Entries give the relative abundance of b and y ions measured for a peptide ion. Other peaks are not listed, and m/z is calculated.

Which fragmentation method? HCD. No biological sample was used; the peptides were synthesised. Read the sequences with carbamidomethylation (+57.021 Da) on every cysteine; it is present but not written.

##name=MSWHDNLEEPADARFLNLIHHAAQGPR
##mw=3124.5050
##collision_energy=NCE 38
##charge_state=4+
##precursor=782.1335
| Ion m/z | Abund | annotation |
| :--- | :--- | :--- |
| 175.119 | 290 | y1 |
| 219.080 | 45 | b2 |
| 272.172 | 95 | y2 |
| 300.167 | 21 | y6(2+) |
| 329.193 | 149 | y3 |
| 368.696 | 383 | y7(2+) |
| 437.226 | 125 | y8(2+) |
| 457.252 | 98 | y4 |
| 528.289 | 501 | y5 |
| 542.218 | 58 | b4 |
| 567.653 | 42 | y15(3+) |
| 599.326 | 1000 | y6 |
| 657.245 | 125 | b5 |
| 736.385 | 815 | y7 |
| 771.288 | 51 | b6 |
| 850.976 | 185 | y15(2+) |
| 873.444 | 417 | y8 |
| 884.372 | 65 | b7 |
| 908.490 | 41 | y16(2+) |
| 992.535 | 155 | y18(2+) |
| 1013.415 | 32 | b8 |
| 1099.612 | 40 | y10 |
| 1121.577 | 40 | y20(2+) |
| 1142.457 | 53 | b9 |
| 1213.655 | 28 | y11 |
| 1292.654 | 23 | y23(2+) |
| 1326.739 | 23 | y12 |
//

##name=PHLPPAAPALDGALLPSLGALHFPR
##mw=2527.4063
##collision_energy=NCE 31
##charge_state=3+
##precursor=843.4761
| Ion m/z | Abund | annotation |
| :--- | :--- | :--- |
| 175.119 | 66 | y1 |
| 235.119 | 649 | b2 |
| 272.172 | 65 | y2 |
| 348.203 | 224 | b3 |
| 391.221 | 18 | b8(2+) |
| 399.224 | 23 | y7(2+) |
| 419.240 | 67 | y3 |
| 455.767 | 25 | y8(2+) |
| 499.283 | 26 | y9(2+) |
| 540.795 | 43 | b11(2+) |
| 547.809 | 420 | y10(2+) |
| 556.299 | 72 | y4 |
| 569.306 | 274 | b12(2+) |
| 604.351 | 91 | y11(2+) |
| 604.825 | 438 | b13(2+) |
| 613.346 | 34 | b6 |
| 661.367 | 196 | b14(2+) |
| 669.383 | 44 | y5 |
| 684.383 | 119 | b7 |
| 717.909 | 29 | b15(2+) |
| 740.420 | 41 | y6 |
| 797.442 | 165 | y7 |
| 852.473 | 30 | b9 |
| 910.526 | 50 | y8 |
| 923.023 | 34 | y18(2+) |
| 997.558 | 59 | y9 |
| 1042.586 | 42 | y21(2+) |
| 1055.594 | 32 | b22(2+) |
| 1091.113 | 522 | y22(2+) |
| 1094.611 | 1000 | y10 |
| 1137.605 | 23 | b12 |
| 1147.655 | 27 | y23(2+) |
| 1207.695 | 120 | y11 |
| 1208.642 | 187 | b13 |
| 1320.779 | 46 | y12 |
| 1321.726 | 130 | b14 |
| 1434.810 | 86 | b15 |
| 1448.837 | 28 | y14 |
| 1563.864 | 34 | y15 |
//

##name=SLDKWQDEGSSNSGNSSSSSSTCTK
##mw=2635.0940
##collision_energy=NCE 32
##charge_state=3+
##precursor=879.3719
| Ion m/z | Abund | annotation |
| :--- | :--- | :--- |
| 147.113 | 143 | y1 |
| 201.123 | 157 | b2 |
| 248.160 | 203 | y2 |
| 316.150 | 138 | b3 |
| 408.191 | 564 | y3 |
| 444.245 | 291 | b4 |
| 509.239 | 180 | y4 |
| 596.271 | 435 | y5 |
| 630.325 | 328 | b5 |
| 683.303 | 535 | y6 |
| 758.383 | 322 | b6 |
| 770.335 | 849 | y7 |
| 857.367 | 937 | y8 |
| 873.410 | 313 | b7 |
| 944.399 | 1000 | y9 |
| 1002.453 | 144 | b8 |
| 1031.431 | 791 | y10 |
| 1145.474 | 316 | y11 |
| 1202.495 | 484 | y12 |
| 1289.527 | 309 | y13 |
//